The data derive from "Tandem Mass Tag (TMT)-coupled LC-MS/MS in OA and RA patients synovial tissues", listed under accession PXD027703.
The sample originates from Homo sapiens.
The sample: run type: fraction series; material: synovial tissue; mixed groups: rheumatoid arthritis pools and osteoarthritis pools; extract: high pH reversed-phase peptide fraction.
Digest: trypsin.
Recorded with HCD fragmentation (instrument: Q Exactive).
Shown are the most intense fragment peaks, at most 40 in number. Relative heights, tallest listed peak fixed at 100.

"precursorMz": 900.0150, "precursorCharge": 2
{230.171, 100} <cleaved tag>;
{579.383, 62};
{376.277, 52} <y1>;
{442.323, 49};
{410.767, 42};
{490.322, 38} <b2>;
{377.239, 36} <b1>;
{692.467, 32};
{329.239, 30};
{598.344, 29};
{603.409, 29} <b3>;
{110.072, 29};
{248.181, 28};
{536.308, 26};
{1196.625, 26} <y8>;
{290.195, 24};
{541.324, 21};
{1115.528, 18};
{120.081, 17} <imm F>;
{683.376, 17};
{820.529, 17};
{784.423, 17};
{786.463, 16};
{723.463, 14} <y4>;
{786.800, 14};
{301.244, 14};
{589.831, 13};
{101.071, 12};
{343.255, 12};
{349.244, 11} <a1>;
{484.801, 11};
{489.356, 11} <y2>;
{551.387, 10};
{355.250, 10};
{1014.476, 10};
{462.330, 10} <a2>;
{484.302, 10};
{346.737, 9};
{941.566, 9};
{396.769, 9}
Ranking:
1. (tmt)-FILPC(cam)TDSFIK(tmt)	0.99
Chemical formula: C79[13C]8H137N15[15N]2O21S
Explained intensity: 37%
Cleavages seen: 6 of 10
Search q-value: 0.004
Protein: Stomatin (STOM, P27105)
Protein positions: 83-93